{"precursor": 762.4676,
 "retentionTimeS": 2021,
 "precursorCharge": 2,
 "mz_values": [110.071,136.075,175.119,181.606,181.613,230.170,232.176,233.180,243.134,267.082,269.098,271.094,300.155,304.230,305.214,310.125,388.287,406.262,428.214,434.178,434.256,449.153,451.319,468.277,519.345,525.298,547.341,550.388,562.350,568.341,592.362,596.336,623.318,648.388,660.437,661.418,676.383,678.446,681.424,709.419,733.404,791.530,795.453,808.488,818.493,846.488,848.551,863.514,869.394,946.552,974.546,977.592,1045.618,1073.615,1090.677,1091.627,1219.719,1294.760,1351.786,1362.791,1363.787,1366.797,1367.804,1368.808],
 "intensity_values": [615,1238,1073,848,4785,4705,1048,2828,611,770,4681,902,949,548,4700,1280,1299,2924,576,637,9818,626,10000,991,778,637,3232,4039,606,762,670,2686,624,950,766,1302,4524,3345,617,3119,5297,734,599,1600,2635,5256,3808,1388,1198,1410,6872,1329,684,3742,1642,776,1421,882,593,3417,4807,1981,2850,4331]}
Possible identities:
  [TMTpro]-ELEGLQVK[TMTpro], probability 99%
Calculated monoisotopic mass: 1522.9216 Da; Matched intensity: 56%; Bonds covered: 7 of 7; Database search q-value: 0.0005; Protein: Alpha-taxilin (TXLNA, P40222); Precursor neutral mass: 1522.921 Da; Order not fixed by the main ion series: none
Identified fragments:
m/z 243.13: int. LE
m/z 300.16: int. LEG
m/z 305.21: whole tag
m/z 406.26: a1
m/z 428.21: int. EGLQ
m/z 434.26: b1
m/z 451.32: y1
m/z 519.35: a2
m/z 547.34: b2
m/z 550.39: y2
m/z 648.39: a3
m/z 660.44: y3-H2O
m/z 661.42: y3-NH3
m/z 676.38: b3
m/z 678.45: y3
m/z 733.40: b4
m/z 791.53: y4
m/z 818.49: a5
m/z 846.49: b5
m/z 848.55: y5
m/z 946.55: a6
m/z 974.55: b6
m/z 977.59: y6
m/z 1045.62: a7
m/z 1073.62: b7
m/z 1090.68: y7

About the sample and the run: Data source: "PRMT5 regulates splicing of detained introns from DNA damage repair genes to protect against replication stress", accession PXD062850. The specimen is from Homo sapiens. Recorded for this sample: material: Merkel cell carcinoma cells. The digestion used trypsin. Instrument used: Orbitrap Eclipse. Fragmentation used: HCD.